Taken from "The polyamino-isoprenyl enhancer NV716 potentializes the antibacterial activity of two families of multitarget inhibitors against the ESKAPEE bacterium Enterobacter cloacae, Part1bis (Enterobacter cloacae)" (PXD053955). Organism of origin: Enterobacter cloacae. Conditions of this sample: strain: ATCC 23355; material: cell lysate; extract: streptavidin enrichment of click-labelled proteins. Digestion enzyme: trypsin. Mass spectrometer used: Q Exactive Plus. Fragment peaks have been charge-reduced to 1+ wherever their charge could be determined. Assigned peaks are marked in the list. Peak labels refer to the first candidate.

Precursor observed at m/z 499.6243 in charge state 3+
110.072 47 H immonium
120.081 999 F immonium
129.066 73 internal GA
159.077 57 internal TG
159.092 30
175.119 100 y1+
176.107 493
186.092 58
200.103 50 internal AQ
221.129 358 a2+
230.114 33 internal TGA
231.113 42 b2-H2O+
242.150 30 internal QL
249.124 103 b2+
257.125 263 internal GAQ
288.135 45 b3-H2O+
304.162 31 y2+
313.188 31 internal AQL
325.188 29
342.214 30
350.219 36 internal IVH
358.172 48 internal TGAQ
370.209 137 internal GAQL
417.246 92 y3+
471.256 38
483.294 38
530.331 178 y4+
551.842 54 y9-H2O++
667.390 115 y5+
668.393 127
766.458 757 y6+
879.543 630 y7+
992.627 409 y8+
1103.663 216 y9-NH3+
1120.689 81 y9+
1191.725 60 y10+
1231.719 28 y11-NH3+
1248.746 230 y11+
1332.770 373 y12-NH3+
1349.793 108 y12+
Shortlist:
1) FTGAQLIVHLLER (high, 99%)
Elemental formula: C69H113N19O18
Calculated monoisotopic mass: 1495.8511 Da
Explained intensity: 87%
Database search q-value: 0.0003
Stretches of unproven order: none